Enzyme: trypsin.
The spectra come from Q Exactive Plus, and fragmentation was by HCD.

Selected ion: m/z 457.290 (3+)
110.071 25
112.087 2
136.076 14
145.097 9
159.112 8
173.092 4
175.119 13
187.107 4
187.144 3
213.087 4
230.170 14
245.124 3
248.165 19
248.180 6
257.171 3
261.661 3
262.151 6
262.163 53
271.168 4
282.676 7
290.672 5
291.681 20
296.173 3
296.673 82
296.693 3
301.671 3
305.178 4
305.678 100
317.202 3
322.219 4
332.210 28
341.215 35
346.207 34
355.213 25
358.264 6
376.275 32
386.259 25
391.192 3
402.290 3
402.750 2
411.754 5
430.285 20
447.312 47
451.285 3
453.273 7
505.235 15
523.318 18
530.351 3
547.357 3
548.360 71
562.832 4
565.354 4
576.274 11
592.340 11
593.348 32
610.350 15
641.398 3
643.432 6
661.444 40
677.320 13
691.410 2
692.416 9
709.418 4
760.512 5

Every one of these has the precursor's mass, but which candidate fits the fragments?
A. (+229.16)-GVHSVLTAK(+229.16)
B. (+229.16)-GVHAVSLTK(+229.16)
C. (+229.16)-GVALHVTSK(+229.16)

(+229.16)-GVHSVLTAK(+229.16), option A. Count of matched b and y ions: 13 for A, 4 for B and 3 for C.

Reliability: high, 99%
Explained peaks:
110.071 immonium H
145.097 internal TA-CO
159.112 internal SV-CO
173.092 internal TA
187.107 internal SV
230.170 intact tag
262.163 b_3^2
296.673 b_4-H2O^2
305.678 b_4^2
322.219 y_4-H2O^2
346.207 b_5-H2O^2
355.213 b_5^2
358.264 a_2
376.275 y_1
386.259 b_2
402.750 b_6-H2O^2
411.754 b_6^2
430.285 y_2-NH3
447.312 y_2
451.285 precursor-H2O^3
453.273 b_7-H2O^2
523.318 b_3
530.351 y_3-H2O
548.360 y_3
592.340 b_4-H2O
610.350 b_4
643.432 y_4-H2O
661.444 y_4
691.410 b_5-H2O
709.418 b_5
760.512 y_5